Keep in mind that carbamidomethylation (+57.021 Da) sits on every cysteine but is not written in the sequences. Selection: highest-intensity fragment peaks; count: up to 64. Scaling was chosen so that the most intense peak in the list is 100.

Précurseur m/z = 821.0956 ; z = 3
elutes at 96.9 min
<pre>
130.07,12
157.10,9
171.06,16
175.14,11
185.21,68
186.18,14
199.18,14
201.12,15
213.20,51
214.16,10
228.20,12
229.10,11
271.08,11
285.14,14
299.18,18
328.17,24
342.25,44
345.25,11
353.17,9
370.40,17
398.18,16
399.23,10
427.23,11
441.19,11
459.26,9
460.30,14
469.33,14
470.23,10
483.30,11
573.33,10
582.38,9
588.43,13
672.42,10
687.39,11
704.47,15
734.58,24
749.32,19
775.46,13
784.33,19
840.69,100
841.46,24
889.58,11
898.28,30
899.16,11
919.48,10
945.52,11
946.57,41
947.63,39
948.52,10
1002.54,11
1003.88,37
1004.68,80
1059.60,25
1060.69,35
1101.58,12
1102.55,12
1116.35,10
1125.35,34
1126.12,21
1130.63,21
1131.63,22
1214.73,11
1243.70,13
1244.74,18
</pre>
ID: LVELPDDPDRAAFSTFVTAQRL 90%
Mods: none; Precursor mass error: +0.0 ppm; Matched intensity: 41%; Protein: Putative S-adenosyl-L-methionine-dependent methyltransferase MSMEG_0095/MSMEI_0092 (MSMEG_0095, A0QNM2); Residues: 290-311; Species: Mycolicibacterium smegmatis; Observed mass: 2460.265 Da
Fragment matches: a2 (185.21), b2 (213.20), y2-NH3 (271.08), b3 (342.25), y3-H2O (398.18), y4-H2O (469.33), y5 (588.43), y6 (687.39), y13++ (734.58), y15++ (840.69), y16++ (898.28), y17-H2O++ (946.57), y18++ (1003.88), y19++ (1060.69), y20++ (1125.35)

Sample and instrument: The sample derives from Mycolicibacterium smegmatis. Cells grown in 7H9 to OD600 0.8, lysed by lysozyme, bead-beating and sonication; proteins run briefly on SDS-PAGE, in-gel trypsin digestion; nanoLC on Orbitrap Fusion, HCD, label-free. Proteins were digested with trypsin. Mass spectrometer: Orbitrap Fusion. Low-resolution MS/MS; allow 0.5 m/z on fragment masses.